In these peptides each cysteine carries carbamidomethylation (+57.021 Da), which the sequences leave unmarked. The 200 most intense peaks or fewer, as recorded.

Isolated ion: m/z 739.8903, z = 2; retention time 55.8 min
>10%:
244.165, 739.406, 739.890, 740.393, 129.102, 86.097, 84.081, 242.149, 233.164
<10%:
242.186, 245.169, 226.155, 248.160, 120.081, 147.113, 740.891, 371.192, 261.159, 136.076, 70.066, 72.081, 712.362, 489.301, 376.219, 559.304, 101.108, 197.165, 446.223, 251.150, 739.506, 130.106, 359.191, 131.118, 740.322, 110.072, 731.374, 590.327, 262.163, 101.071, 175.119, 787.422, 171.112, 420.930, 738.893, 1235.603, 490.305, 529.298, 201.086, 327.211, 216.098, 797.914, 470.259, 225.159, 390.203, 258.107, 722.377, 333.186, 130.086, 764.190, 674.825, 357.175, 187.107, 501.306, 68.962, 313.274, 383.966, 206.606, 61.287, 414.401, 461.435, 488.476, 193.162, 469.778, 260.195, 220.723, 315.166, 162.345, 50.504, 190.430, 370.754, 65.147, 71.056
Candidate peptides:
  KISEAYEVLSDPK, high, 99%
Molecular formula: C66H107N15O23
Monoisotopic mass: 1477.7664 Da
Error: -0.3 ppm
Backbone bonds with an ion: 8 of 12
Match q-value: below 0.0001
Protein match: Chaperone regulator (CNAG_06106, J9VY39)
Observed mass: 1477.766 Da
Interpreted peaks:
m/z 244.165: y2
m/z 739.890: prec 2+
m/z 740.393: prec 2+ isotope
m/z 129.102: y1-H2O
m/z 86.097: imm. L/I
m/z 84.081: imm. K-NH3
m/z 242.186: b2
m/z 245.169: y2 isotope
m/z 226.155: y2-H2O
m/z 147.113: y1
m/z 740.891: prec 2+ 2nd isotope
m/z 136.076: imm. Y
m/z 70.066: imm. P
m/z 72.081: imm. V
m/z 559.304: y5
m/z 101.108: a1
m/z 446.223: y4
m/z 130.106: y1-H2O isotope
m/z 359.191: y3
m/z 731.374: prec-NH3 2+
m/z 787.422: y7
m/z 1235.603: b11
m/z 529.298: b5
m/z 201.086: internal EA
m/z 225.159: b2-NH3
m/z 130.086: y1-NH3
m/z 501.306: a5

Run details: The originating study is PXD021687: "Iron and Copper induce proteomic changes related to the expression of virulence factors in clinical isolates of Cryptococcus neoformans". Source organism: Cryptococcus neoformans VNI. Cleavage enzyme: trypsin. The instrument used was Q Exactive HF.